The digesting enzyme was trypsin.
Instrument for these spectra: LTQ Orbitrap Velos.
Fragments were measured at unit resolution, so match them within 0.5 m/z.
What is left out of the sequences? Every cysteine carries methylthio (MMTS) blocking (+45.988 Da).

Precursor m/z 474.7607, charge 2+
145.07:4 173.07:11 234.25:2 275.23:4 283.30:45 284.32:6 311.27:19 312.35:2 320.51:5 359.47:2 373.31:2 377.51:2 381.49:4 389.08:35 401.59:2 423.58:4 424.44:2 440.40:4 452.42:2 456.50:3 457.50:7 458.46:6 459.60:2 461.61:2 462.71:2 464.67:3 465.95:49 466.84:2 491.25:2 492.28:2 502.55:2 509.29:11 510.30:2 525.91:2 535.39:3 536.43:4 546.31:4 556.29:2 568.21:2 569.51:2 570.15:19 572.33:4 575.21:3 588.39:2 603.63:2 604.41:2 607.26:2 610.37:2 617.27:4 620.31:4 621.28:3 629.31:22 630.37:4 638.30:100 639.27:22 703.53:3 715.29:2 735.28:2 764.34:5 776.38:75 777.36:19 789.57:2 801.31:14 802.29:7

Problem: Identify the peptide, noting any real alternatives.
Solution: TAFGNPITK
Confidence in the match: secure

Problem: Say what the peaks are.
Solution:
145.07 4 a2
173.07 11 b2
234.25 2 unknown
275.23 4 unknown
283.30 45 unknown
284.32 6 unknown
311.27 19 unknown
312.35 2 unknown
320.51 5 unknown
359.47 2 unknown
373.31 2 unknown
377.51 2 unknown
381.49 4 unknown
389.08 35 y7^2
401.59 2 unknown
423.58 4 unknown
424.44 2 unknown
440.40 4 y4-H2O
452.42 2 unknown
456.50 3 unknown
457.50 7 unknown
458.46 6 unknown
459.60 2 unknown
461.61 2 unknown
462.71 2 unknown
464.67 3 unknown
465.95 49 precursor-H2O^2
466.84 2 unknown
491.25 2 unknown
492.28 2 unknown
502.55 2 unknown
509.29 11 unknown
510.30 2 unknown
525.91 2 unknown
535.39 3 unknown
536.43 4 unknown
546.31 4 unknown
556.29 2 unknown
568.21 2 unknown
569.51 2 unknown
570.15 19 b6-H2O
572.33 4 y5
575.21 3 unknown
588.39 2 unknown
603.63 2 unknown
604.41 2 unknown
607.26 2 unknown
610.37 2 unknown
617.27 4 unknown
620.31 4 unknown
621.28 3 unknown
629.31 22 y6
630.37 4 y6 13C
638.30 100 unknown
639.27 22 unknown
703.53 3 unknown
715.29 2 unknown
735.28 2 unknown
764.34 5 unknown
776.38 75 y7
777.36 19 y7 13C
789.57 2 unknown
801.31 14 unknown
802.29 7 unknown

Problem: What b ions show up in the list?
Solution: b2.